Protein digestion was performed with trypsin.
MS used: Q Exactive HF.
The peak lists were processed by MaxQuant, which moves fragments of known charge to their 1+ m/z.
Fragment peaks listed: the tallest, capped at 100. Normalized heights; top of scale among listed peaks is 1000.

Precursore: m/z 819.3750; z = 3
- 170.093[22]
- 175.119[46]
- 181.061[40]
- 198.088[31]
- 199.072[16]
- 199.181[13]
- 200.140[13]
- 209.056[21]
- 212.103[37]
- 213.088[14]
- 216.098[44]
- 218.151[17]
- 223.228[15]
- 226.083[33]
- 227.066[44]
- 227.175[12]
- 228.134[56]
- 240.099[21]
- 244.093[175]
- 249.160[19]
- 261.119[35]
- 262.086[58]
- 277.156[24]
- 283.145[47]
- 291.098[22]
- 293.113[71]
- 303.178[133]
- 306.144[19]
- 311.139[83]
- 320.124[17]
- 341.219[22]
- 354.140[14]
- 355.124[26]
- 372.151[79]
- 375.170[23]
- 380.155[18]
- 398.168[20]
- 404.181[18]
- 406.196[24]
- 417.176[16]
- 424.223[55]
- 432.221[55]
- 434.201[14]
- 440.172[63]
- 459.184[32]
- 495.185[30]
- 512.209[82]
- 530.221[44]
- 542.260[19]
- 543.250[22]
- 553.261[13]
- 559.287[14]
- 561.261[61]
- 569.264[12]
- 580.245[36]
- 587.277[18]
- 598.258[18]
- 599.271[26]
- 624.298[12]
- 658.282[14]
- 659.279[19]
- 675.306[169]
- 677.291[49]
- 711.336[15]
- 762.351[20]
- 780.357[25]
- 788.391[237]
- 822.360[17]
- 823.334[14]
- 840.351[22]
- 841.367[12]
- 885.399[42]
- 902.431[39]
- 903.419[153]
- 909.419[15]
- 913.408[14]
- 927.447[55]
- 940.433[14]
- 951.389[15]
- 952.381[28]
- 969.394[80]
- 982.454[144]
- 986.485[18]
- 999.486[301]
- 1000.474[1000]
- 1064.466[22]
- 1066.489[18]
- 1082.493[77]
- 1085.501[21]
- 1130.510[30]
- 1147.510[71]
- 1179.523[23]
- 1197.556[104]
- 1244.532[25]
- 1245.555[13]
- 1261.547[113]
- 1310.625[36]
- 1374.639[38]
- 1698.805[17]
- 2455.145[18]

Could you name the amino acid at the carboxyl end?
R, that is, arginine.

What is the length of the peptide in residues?
20 residues.

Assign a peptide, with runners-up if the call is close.
1. DQQSAFYEILNM[+15.9949]PN[+0.9840]LNEEQR (near certain, 98%)

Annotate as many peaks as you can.
175.119: y1 | 199.181: int(IL-CO) | 200.140: int(LN-CO) | 213.088: int(PN[+0.9840]) | 216.098: a2 | 226.083: b2-H2O | 227.066: b2-NH3 | 227.175: int(IL) | 228.134: int(LN) | 244.093: b2 | 262.086: int(NM[+15.9949]) | 283.145: int(FY-CO) | 293.113: int(YE) | 303.178: y2 | 306.144: int(SAF) | 311.139: int(FY) | 341.219: int(ILN) | 354.140: b3-H2O | 355.124: b3-NH3 | 372.151: b3 | 375.170: int(LNM[+15.9949]) | 406.196: int(YEI) | 432.221: y3 | 434.201: int(QSAF) | 459.184: b4 | 512.209: b5-H2O | 530.221: b5 | 543.250: y4-H2O | 561.261: y4 | 658.282: y5-NH3 | 659.279: b6-H2O | 675.306: y5 | 677.291: b6 | 788.391: y6 | 823.334: b7-NH3 | 840.351: b7 | 885.399: y7-H2O | 903.419: y7 | 951.389: b8-H2O | 969.394: b8 | 982.454: y8-H2O | 1000.474: y8 | 1064.466: b9-H2O | 1147.510: y9 | 1197.556: y10-CH4SO | 1244.532: y10-NH3 | 1261.547: y10 | 1374.639: y11

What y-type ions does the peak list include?
y1, y2, y3, y4, y5, y6, y7, y8, y9, y10 and y11.

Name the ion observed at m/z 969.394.
Ion b8 is the peak at m/z 969.394: the first 8 residues (DQQSAFYE), charge 1+.